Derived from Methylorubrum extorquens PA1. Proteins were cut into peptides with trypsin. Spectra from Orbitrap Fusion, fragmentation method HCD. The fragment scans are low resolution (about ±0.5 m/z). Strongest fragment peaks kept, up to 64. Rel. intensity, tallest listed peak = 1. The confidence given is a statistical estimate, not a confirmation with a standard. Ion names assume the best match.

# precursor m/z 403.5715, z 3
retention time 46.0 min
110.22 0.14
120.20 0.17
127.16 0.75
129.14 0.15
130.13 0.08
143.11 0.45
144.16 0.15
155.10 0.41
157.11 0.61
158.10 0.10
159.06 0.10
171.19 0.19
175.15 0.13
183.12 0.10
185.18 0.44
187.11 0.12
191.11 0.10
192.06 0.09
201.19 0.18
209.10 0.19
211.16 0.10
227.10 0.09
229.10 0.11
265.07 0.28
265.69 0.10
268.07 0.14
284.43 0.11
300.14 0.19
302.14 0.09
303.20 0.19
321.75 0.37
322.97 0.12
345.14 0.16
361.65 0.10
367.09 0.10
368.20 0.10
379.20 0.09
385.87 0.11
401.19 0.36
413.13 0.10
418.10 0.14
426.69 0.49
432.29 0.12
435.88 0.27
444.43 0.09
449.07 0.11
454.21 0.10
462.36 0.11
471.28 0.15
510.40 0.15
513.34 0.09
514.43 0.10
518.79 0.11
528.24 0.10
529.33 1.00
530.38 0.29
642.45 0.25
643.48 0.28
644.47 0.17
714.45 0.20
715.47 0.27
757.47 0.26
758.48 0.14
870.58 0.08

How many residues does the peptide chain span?
It contains 11 residues.

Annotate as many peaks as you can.
y(2) +RK	303.20
y(3) +E	432.29
y(4) +P	529.33
y(5) +L	642.45
y(5)++	321.75
y(6) +D	757.47
y(6)++	379.20
y(7) +L	870.58
y(7)++	435.88
y(8)++ +A	471.28
b(2) +GP	155.10
b(6)++	284.43
y(1)-H2O	129.14
a(2)	127.16
y(4) M+1	530.38
y(6) M+1	758.48

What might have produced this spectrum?
1. GPLALDLPERK - firm, 99%

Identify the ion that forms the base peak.
The peak at m/z 529.33 belongs to y(4), i.e. the last 4 residues (PERK), charge 1+.

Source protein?
Ribonuclease R (rnr, A0AAX3WLK4), residues 432 to 442.

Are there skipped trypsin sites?
1: after R10.